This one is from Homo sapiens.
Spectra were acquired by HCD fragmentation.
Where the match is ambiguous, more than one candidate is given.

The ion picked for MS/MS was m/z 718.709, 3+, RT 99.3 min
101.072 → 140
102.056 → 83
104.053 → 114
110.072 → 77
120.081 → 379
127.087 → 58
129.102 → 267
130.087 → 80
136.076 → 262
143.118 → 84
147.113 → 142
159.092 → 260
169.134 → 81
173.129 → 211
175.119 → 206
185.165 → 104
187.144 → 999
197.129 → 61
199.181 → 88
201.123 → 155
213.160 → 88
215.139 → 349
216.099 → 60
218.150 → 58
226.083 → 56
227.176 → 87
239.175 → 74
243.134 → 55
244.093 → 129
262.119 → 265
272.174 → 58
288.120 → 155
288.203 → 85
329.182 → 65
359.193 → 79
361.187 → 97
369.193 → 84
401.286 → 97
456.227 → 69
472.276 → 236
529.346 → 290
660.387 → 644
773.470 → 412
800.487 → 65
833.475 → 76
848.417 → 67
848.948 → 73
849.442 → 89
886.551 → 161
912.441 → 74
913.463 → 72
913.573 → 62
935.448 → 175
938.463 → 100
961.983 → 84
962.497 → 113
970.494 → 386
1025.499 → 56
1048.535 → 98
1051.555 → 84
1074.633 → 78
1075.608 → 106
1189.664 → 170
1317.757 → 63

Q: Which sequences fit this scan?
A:
#1 TLNEESYKDSTLIMQLLR (near certain)

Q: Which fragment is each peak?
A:
| m/z | ion |
|---|---|
| 175.12 | y(1) |
| 288.20 | y(2) |
| 401.29 | y(3) |
| 529.35 | y(4) |
| 660.39 | y(5) |
| 773.47 | y(6) |
| 886.55 | y(7) |
| 1074.63 | y(9) |
| 1189.66 | y(10) |
| 1317.76 | y(11) |
| 848.95 | y(14)^2 |
| 970.49 | y(16)^2 |
| 215.14 | b(2) |
| 329.18 | b(3) |
| 961.98 | y(16)-NH3^2 |
| 197.13 | b(2)-H2O |
| 187.14 | a(2) |
| 199.18 | int(LI-CO) |
| 216.10 | int(NE-CO) |
| 226.08 | int(NE-H2O) |
| 227.18 | int(LI) |
| 244.09 | int(NE) |
| 101.07 | immonium Q |
| 102.06 | immonium E |
| 104.05 | immonium M |
| 136.08 | immonium Y |
| 849.44 | y(14)^2 13C |

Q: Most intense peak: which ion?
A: m/z 187.144 = a(2); the first 2 residues (TL), charge 1+, minus CO.

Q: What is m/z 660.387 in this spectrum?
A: m/z 660.387 is y(5): the last 5 residues (MQLLR), charge 1+.

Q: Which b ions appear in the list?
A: b2 and b3.

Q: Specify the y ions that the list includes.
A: y1, y2, y3, y4, y5, y6, y7, y9, y10, y11, y14 and y16.